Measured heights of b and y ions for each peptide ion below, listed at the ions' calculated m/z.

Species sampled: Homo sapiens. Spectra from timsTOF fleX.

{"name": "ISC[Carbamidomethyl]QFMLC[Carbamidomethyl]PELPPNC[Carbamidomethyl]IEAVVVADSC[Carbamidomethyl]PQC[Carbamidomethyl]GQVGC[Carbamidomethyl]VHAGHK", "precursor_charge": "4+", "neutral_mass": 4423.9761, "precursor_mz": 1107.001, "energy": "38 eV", "peaks": {"489.213": [72, "b(4)"],"636.281": [71, "b(5)"],"767.321": [71, "b(6)"],"865.410": [49, "y(8)"],"880.406": [95, "b(7)"],"891.385": [89, "y(16)^2+"],"948.899": [72, "y(17)^2+"],"984.417": [12, "y(18)^2+"],"1033.951": [47, "y(19)^2+"],"1040.436": [64, "b(8)"],"1083.485": [60, "y(20)^2+"],"1133.020": [100, "y(21)^2+"],"1168.538": [47, "y(22)^2+"],"1233.060": [97, "y(23)^2+"],"1266.532": [57, "b(10)"],"1379.616": [51, "b(11)"],"1475.165": [13, "y(27)^2+"],"1476.668": [39, "b(12)"],"1523.691": [15, "y(28)^2+"]}}

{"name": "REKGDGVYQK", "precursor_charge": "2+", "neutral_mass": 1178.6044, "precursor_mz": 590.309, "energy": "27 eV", "peaks": {"586.294": [100, "b(5)"],"594.325": [52, "y(5)"],"709.352": [93, "y(6)"],"766.373": [84, "y(7)"],"894.468": [69, "y(8)"],"1033.506": [16, "b(9)"]}}

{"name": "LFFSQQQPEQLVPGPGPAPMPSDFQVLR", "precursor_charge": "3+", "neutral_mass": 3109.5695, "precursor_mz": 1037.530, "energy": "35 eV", "peaks": {"495.260": [58, "b(4)"],"595.305": [56, "y(10)^2+"],"623.319": [62, "b(5)"],"679.350": [81, "y(12)^2+"],"751.377": [9, "b(6)"],"756.387": [56, "y(14)^2+"],"833.424": [58, "y(16)^2+"],"879.436": [100, "b(7)"],"882.959": [87, "y(17)^2+"],"961.510": [9, "y(8)"],"1116.578": [45, "y(21)^2+"],"1180.607": [28, "y(22)^2+"],"1189.603": [43, "y(10)"],"1233.590": [40, "b(10)"],"1346.674": [22, "b(11)"],"1352.182": [79, "y(25)^2+"],"1445.742": [42, "b(12)"]}}

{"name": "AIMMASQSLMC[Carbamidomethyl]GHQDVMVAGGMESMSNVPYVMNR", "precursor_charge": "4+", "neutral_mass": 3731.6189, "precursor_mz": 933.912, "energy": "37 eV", "peaks": {"289.162": [38, "y(2)"],"316.169": [33, "b(3)"],"390.197": [100, "y(6)^2+"],"420.202": [86, "y(3)"],"447.209": [47, "b(4)"],"518.247": [68, "b(5)"],"519.271": [59, "y(4)"],"540.269": [94, "y(9)^2+"],"605.279": [88, "b(6)"],"605.789": [87, "y(10)^2+"],"682.334": [51, "y(5)"],"733.337": [45, "b(7)"],"779.387": [97, "y(6)"],"836.368": [72, "y(15)^2+"],"878.455": [43, "y(7)"],"933.453": [74, "b(9)"],"992.498": [46, "y(8)"],"995.937": [20, "b(18)^2+"],"1031.456": [72, "b(19)^2+"],"1064.494": [25, "b(10)"],"1079.530": [48, "y(9)"],"1088.477": [37, "b(21)^2+"],"1218.519": [65, "b(23)^2+"],"1297.603": [25, "y(11)"],"1335.073": [31, "y(24)^2+"]}}

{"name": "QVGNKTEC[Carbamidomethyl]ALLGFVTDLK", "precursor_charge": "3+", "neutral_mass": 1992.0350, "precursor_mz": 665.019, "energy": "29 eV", "peaks": {"446.761": [36, "y(8)^2+"],"459.211": [64, "b(8)^2+"],"494.729": [100, "b(9)^2+"],"551.271": [84, "b(10)^2+"],"575.340": [45, "y(5)"],"628.341": [37, "b(6)"],"636.324": [86, "b(12)^2+"],"722.408": [49, "y(6)"],"757.384": [20, "b(7)"],"779.430": [45, "y(7)"],"854.951": [76, "y(15)^2+"],"883.461": [71, "y(16)^2+"],"892.514": [86, "y(8)"],"988.452": [12, "b(9)"],"1005.598": [37, "y(9)"],"1076.635": [11, "y(10)"],"1101.536": [27, "b(10)"]}}

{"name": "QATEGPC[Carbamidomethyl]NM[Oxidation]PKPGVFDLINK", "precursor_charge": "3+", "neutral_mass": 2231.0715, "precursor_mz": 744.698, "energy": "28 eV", "peaks": {"430.193": [70, "b(4)"],"487.215": [69, "b(5)"],"687.876": [90, "y(12)^2+"],"744.898": [79, "y(13)^2+"],"873.439": [60, "y(15)^2+"],"901.950": [100, "y(16)^2+"],"966.471": [86, "y(17)^2+"],"1002.562": [12, "y(9)"],"1016.995": [64, "y(18)^2+"],"1052.514": [71, "y(19)^2+"]}}

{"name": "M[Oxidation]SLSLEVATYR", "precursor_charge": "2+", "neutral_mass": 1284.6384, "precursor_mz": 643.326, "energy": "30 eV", "peaks": {"235.075": [51, "b(2)"],"348.159": [39, "b(3)"],"435.191": [41, "b(4)"],"439.230": [18, "y(3)"],"510.267": [41, "y(4)"],"609.336": [45, "y(5)"],"677.317": [6, "b(6)"],"738.378": [100, "y(6)"],"776.386": [6, "b(7)"],"847.423": [18, "b(8)"],"851.462": [74, "y(7)"],"938.494": [96, "y(8)"],"948.471": [12, "b(9)"],"1051.578": [15, "y(9)"],"1138.610": [37, "y(10)"]}}

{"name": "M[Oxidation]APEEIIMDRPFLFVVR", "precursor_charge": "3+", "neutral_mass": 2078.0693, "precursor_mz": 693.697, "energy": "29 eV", "peaks": {"640.353": [96, "y(10)^2+"],"687.302": [29, "b(6)"],"882.479": [100, "y(14)^2+"],"931.006": [82, "y(15)^2+"],"1033.630": [22, "y(8)"]}}

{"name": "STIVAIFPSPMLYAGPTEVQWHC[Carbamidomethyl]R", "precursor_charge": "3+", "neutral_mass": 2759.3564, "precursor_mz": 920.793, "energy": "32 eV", "peaks": {"401.239": [48, "b(4)"],"472.277": [44, "b(5)"],"585.361": [58, "b(6)"],"732.429": [57, "b(7)"],"1014.975": [100, "y(17)^2+"],"1088.509": [78, "y(18)^2+"],"1145.051": [57, "y(19)^2+"],"1180.569": [81, "y(20)^2+"]}}

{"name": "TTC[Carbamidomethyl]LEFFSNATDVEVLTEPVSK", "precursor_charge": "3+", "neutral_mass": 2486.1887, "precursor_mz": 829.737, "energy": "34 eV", "peaks": {"430.266": [97, "y(4)"],"559.309": [60, "y(5)"],"605.260": [68, "b(5)"],"660.356": [94, "y(6)"],"752.328": [57, "b(6)"],"773.440": [100, "y(7)"],"868.441": [79, "y(16)^2+"],"872.509": [49, "y(8)"],"899.397": [57, "b(7)"],"941.975": [69, "y(17)^2+"],"986.429": [16, "b(8)"],"1001.551": [94, "y(9)"],"1063.039": [71, "y(19)^2+"],"1100.472": [91, "b(9)"],"1100.620": [38, "y(10)"],"1316.694": [75, "y(12)"],"1387.583": [53, "b(12)"]}}

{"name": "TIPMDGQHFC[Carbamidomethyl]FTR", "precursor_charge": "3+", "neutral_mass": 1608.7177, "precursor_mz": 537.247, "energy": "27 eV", "peaks": {"423.235": [23, "y(3)"],"526.740": [41, "y(8)^2+"],"583.266": [19, "y(4)"],"584.254": [100, "y(9)^2+"],"649.774": [31, "y(10)^2+"],"698.300": [78, "y(11)^2+"],"730.334": [29, "y(5)"],"867.393": [12, "y(6)"],"995.452": [24, "y(7)"],"1052.473": [18, "y(8)"],"1167.500": [19, "y(9)"]}}

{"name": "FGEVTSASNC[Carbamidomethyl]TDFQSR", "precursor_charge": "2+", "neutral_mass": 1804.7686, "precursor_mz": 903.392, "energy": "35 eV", "peaks": {"205.097": [33, "b(2)"],"334.140": [48, "b(3)"],"390.210": [87, "y(3)"],"433.208": [58, "b(4)"],"534.256": [96, "b(5)"],"537.278": [72, "y(4)"],"621.288": [91, "b(6)"],"652.305": [87, "y(5)"],"692.325": [59, "b(7)"],"779.357": [100, "b(8)"],"893.400": [35, "b(9)"],"913.383": [33, "y(7)"],"1027.426": [29, "y(8)"],"1053.431": [29, "b(10)"],"1114.458": [59, "y(9)"],"1185.495": [48, "y(10)"],"1269.505": [71, "b(12)"],"1272.527": [42, "y(11)"],"1373.575": [33, "y(12)"],"1472.643": [59, "y(13)"]}}

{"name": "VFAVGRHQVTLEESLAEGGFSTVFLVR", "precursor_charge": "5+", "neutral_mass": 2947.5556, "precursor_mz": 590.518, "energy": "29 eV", "peaks": {"630.372": [47, "b(6)"],"641.843": [80, "y(12)^2+"],"767.431": [59, "b(7)"],"1064.545": [100, "b(20)^2+"],"1158.585": [14, "b(22)^2+"],"1211.642": [50, "y(11)"]}}

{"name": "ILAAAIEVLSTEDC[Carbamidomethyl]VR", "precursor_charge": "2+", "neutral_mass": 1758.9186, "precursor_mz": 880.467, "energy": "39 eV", "peaks": {"298.213": [46, "b(3)"],"369.250": [28, "b(4)"],"434.218": [49, "y(3)"],"440.287": [38, "b(5)"],"549.245": [9, "y(4)"],"553.371": [38, "b(6)"],"678.288": [34, "y(5)"],"682.413": [40, "b(7)"],"779.335": [62, "y(6)"],"781.482": [28, "b(8)"],"866.367": [79, "y(7)"],"894.566": [50, "b(9)"],"979.451": [61, "y(8)"],"981.598": [20, "b(10)"],"1078.520": [100, "y(9)"],"1207.562": [65, "y(10)"],"1320.646": [56, "y(11)"],"1391.683": [55, "y(12)"],"1462.721": [38, "y(13)"],"1533.758": [8, "y(14)"]}}